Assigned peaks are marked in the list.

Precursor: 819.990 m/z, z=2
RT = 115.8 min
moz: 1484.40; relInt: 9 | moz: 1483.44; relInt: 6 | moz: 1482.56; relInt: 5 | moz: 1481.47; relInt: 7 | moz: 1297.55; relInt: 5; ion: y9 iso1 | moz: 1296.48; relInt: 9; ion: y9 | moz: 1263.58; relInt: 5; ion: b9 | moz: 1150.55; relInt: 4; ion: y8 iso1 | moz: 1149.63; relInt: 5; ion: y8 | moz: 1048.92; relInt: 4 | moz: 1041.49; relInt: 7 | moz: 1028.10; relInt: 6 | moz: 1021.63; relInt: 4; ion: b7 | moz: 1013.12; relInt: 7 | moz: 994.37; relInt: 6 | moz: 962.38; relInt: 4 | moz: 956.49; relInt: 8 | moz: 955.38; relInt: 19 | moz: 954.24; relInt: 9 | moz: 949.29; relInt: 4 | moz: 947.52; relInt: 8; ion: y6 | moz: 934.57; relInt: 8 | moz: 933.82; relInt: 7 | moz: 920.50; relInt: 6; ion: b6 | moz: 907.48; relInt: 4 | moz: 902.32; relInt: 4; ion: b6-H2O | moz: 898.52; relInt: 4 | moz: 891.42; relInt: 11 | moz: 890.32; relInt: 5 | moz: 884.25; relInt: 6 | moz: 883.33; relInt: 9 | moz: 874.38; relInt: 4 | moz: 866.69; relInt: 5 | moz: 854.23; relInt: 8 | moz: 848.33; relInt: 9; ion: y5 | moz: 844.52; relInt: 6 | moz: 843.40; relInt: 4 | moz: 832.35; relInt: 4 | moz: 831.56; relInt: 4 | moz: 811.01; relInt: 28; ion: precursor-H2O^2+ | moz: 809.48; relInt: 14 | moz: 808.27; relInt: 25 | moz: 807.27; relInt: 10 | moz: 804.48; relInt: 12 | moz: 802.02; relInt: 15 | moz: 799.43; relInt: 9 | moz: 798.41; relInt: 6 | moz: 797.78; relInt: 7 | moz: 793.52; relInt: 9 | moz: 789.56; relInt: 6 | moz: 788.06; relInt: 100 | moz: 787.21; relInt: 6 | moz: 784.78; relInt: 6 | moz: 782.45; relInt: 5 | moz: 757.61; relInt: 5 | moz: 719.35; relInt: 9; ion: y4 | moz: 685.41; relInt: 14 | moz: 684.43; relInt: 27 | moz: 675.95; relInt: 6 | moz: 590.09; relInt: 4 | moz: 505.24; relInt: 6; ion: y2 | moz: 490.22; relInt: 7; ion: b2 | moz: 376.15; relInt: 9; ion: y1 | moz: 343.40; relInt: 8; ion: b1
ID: [TMT6plex]-LFTTVETLEK[TMT6plex]
Certainty: very strong
Runners-up: none close
Elemental formula: C70[13C]8H129N13[15N]2O22 | Calculated mass: 1637.9646 Da | Intensity explained: 21% | Bonds covered: 8 of 9 | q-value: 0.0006 | Measured neutral mass: 1637.965 Da | Order taken from the database: none

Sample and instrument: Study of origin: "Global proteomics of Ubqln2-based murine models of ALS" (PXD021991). Species in the dataset: Homo sapiens and Mus musculus. Sample details: material: hippocampus; tmt channels: Ubqln2 knockout and wild type littermates mixed; method: TMT10-plex SPS-MS3, Orbitrap Fusion; fraction: 2. Proteins were cut into peptides with trypsin. Fragmented by CID. MS2 resolution: low (0.5 m/z tolerance).